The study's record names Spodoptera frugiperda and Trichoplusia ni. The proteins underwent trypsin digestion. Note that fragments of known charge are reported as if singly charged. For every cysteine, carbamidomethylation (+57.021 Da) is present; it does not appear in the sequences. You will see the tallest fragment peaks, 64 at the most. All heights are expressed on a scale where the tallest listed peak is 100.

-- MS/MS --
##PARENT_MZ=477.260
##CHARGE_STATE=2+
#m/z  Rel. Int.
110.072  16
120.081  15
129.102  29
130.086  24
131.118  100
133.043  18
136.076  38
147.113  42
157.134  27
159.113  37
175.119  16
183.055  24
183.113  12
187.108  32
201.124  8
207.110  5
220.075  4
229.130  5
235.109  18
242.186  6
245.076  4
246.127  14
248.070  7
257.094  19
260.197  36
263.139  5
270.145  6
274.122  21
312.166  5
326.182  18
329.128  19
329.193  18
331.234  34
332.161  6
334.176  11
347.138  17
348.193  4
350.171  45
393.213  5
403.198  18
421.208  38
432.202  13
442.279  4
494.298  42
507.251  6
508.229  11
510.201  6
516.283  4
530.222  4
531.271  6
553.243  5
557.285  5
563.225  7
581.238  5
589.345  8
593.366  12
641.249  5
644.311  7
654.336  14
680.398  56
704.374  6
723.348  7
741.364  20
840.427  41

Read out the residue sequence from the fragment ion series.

In neutral form, the 2+ precursor at m/z 477.260 has a mass of 952.505 Da.

y fragments, read from the C-terminus, starting with one water and one proton (19.018):
y1 147.113: +128.095 = K
y2 260.197: +113.084 = L/I
y3 331.234: +71.037 = A
y4 494.298: +163.064 = Y
y5 593.366: +99.068 = V
y6 680.398: +87.032 = S
y7 840.427: +160.029 = C(+57.02)
The gap from the last y ion to the whole peptide (MH+) is 113.09, which corresponds to L/I

The match is the peptide LCSVYALK. Its calculated mass is 952.505 Da. The steps do not tell L from I, so the letters chosen there are not shown by the ladders.

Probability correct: 99%
Fragment ions:
- 129.102: y1-18
- 130.086: y1-17
- 133.043: C(cam) immonium
- 136.076: Y immonium
- 147.113: y1
- 242.186: y2-18
- 246.127: a2
- 260.197: y2
- 274.122: b2
- 329.128: CSV-18 internal
- 331.234: y3
- 332.161: SVY-18 internal
- 334.176: VYA internal
- 347.138: CSV internal
- 348.193: YAL internal
- 350.171: SVY internal
- 421.208: SVYA internal
- 494.298: y4
- 510.201: CSVY internal
- 593.366: y5
- 680.398: y6
- 840.427: y7